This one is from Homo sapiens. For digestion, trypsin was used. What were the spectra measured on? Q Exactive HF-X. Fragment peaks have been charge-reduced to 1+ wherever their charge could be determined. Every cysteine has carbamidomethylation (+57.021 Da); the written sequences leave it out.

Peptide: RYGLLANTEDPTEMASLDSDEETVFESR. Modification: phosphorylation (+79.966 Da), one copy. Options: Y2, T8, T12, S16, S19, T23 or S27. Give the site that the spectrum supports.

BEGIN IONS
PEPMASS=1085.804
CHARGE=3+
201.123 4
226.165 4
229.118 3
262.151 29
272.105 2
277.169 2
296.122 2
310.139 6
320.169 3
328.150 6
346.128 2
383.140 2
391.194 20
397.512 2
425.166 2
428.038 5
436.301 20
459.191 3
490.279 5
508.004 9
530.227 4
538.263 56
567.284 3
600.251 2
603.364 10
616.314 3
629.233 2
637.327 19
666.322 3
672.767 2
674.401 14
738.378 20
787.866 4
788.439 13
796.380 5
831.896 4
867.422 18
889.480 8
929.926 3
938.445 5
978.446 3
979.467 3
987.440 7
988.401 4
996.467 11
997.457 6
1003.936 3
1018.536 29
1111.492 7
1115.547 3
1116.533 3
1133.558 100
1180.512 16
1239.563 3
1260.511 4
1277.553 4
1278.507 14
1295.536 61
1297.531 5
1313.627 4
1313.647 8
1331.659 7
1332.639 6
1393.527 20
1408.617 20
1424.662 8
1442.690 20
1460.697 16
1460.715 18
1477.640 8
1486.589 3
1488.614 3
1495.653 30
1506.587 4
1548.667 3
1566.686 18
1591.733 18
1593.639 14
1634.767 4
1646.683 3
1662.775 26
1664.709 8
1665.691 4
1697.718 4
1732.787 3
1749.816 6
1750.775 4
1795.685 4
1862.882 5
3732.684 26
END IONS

A fit to y10 at 1278.507, y11 at 1393.527 and b16 at 1749.816 is obtained with S19 and not with S16. y6 at 738.378, y7 at 867.422 and y8 at 996.467 can be matched with the modification on S19, but not with it on T23. With the modification on S19 there is a fit to y11 at 1393.527, b14 at 1591.733 and b15 at 1662.775; with it on T12 there is not. Result: site S19, RYGLLANTEDPTEMASLDS[Phospho]DEETVFESR.

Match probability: 99%
Fragment assignments: 201.123: internal SL, 229.118: internal LD, 262.151: y2, 310.139: internal PTE-H2O, 320.169: b2, 328.150: internal PTE, 391.194: y3, 459.191: internal PTEM, 490.279: b4, 530.227: internal PTEMA, 538.263: y4, 567.284: b10^2, 603.364: b5, 637.327: y5, 666.322: b12^2, 674.401: b6, 738.378: y6, 787.866: b14-NH3^2, 788.439: b7, 796.380: b14^2, 831.896: b15^2, 867.422: y7, 889.480: b8, 978.446: y8-H2O, 996.467: y8, 1018.536: b9, 1111.492: y9, 1115.547: b10-H2O, 1116.533: b10-NH3, 1133.558: b10, 1180.512: y10-H3PO4, 1278.507: y10, 1295.536: y11-H3PO4, 1313.647: b12-H2O, 1331.659: b12, 1393.527: y11, 1408.617: y12-H3PO4, 1442.690: b13-H2O, 1460.697: b13, 1488.614: y12-H2O, 1495.653: y13-H3PO4, 1506.587: y12, 1566.686: y14-H3PO4, 1591.733: b14, 1593.639: y13, 1646.683: y14-H2O, 1662.775: b15, 1697.718: y15-H3PO4, 1732.787: b16-NH3, 1749.816: b16, 1795.685: y15, 1862.882: b17